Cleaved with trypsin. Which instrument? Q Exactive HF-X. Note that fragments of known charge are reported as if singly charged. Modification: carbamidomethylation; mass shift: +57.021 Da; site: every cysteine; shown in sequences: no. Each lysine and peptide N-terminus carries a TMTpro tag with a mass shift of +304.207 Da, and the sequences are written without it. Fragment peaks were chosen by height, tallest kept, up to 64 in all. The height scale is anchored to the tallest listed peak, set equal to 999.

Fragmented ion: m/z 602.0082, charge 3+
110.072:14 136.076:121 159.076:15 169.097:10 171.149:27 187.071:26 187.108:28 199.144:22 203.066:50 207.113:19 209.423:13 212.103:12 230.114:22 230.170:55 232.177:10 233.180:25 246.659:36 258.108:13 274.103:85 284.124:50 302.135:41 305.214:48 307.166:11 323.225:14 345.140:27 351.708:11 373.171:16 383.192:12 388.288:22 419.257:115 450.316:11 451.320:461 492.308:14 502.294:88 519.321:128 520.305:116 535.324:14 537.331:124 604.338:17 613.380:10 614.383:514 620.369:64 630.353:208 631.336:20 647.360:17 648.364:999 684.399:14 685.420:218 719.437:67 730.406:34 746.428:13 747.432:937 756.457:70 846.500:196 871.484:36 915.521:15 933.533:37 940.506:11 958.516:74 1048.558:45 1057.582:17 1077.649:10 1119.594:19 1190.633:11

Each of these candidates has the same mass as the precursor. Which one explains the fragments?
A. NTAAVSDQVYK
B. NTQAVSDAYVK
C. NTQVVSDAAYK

C = NTQVVSDAAYK.

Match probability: 0.99
Fragment matches: 136.076 imm Y; 159.076 int DA-CO; 169.097 int VS-H2O; 171.149 int VV-CO; 187.071 int DA; 187.108 int VS; 199.144 int VV; 203.066 int SD; 212.103 int TQ-H2O; 230.114 int TQ; 258.108 int DAA; 274.103 int SDA; 284.124 int VSD-H2O; 302.135 int VSD; 305.214 whole tag; 345.140 int SDAA; 373.171 int VSDA; 419.257 b1; 451.320 y1; 492.308 a2; 502.294 b2-H2O; 520.305 b2; 614.383 y2; 620.369 a3; 630.353 b3-H2O; 631.336 b3-NH3; 648.364 b3; 685.420 y3; 719.437 a4; 730.406 b4-NH3; 747.432 b4; 756.457 y4; 846.500 b5; 871.484 y5; 915.521 b6-H2O; 933.533 b6; 940.506 y6-H2O; 958.516 y6; 1048.558 b7; 1057.582 y7; 1119.594 b8; 1190.633 b9